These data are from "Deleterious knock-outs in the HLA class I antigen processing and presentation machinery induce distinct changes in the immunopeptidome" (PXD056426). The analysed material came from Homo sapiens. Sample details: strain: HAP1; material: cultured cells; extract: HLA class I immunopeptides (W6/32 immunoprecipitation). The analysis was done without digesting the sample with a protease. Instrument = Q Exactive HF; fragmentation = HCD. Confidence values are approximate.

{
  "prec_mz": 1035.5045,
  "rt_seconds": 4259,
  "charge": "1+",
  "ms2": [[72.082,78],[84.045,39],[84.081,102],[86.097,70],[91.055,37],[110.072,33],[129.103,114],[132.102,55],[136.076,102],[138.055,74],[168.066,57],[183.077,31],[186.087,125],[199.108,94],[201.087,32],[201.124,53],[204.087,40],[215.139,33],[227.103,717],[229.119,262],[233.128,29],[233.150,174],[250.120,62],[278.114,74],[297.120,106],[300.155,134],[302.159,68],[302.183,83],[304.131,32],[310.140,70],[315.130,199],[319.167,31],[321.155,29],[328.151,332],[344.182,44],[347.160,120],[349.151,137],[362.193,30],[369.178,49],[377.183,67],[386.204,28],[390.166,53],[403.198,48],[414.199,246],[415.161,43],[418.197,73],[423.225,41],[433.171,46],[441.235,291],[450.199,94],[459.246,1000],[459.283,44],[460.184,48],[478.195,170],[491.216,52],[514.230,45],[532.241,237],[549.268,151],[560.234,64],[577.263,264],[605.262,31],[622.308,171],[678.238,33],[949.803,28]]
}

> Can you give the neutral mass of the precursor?
1034.497 Da, which is the difference m/z − 1.00728 multiplied by 1.

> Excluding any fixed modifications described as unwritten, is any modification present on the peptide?
No modifications to list.

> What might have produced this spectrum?
VEANYPETL
Probability: 0.99

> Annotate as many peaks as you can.
imm V at 72.082, imm E-H2O at 84.045, imm L/I at 86.097, y1 at 132.102, imm Y at 136.076, EA-H2O internal at 183.077, AN internal at 186.087, PE-CO internal at 199.108, EA internal at 201.087, a2 at 201.124, y2-H2O at 215.139, PE internal at 227.103, b2 at 229.119, y2 at 233.150, NY-CO internal at 250.120, NY internal at 278.114, EAN-H2O internal at 297.120, b3 at 300.155, PET-H2O internal at 310.140, EAN internal at 315.130, PET internal at 328.151, y3-H2O at 344.182, ANY internal at 349.151, y3 at 362.193, a4 at 386.204, YPE internal at 390.166, b4 at 414.199, y4-H2O at 441.235, y4 at 459.246, EANY internal at 478.195, YPET internal at 491.216, a5 at 549.268, b5-NH3 at 560.234, b5 at 577.263, y5 at 622.308

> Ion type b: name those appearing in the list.
b2, b3, b4 and b5.

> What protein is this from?
SEC14-like protein 1 (SEC14L1, Q92503), residues 421 to 429.

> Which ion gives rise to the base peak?
m/z 459.246 corresponds to y4, i.e. the last 4 residues (PETL), charge 1+.

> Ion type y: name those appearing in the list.
y1, y2, y3, y4 and y5.